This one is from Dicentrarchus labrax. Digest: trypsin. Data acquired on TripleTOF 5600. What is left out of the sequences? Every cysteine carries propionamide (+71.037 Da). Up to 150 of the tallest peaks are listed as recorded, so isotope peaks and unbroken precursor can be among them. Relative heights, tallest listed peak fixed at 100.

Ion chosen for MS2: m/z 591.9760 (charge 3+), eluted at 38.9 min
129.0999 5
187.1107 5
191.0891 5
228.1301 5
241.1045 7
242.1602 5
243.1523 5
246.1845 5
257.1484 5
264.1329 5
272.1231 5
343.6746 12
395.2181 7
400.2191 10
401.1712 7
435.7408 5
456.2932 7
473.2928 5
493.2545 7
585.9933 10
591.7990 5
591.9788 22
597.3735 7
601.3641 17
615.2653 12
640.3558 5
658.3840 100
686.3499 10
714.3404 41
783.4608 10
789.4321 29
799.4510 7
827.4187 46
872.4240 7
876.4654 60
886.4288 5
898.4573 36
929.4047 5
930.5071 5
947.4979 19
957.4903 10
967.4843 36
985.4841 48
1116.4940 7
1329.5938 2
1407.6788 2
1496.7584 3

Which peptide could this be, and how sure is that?
#1 DDLRDVLASMGQLNVK	high

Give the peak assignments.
[(246.1845, "y2"), (601.3641, "y5"), (658.3840, "y6"), (789.4321, "y7"), (395.2181, "y7(2+)"), (876.4654, "y8"), (947.4979, "y9"), (615.2653, "b5"), (714.3404, "b6"), (827.4187, "b7"), (898.4573, "b8"), (985.4841, "b9"), (493.2545, "b9(2+)"), (967.4843, "b9-H2O"), (686.3499, "a6"), (591.9788, "p(3+)")]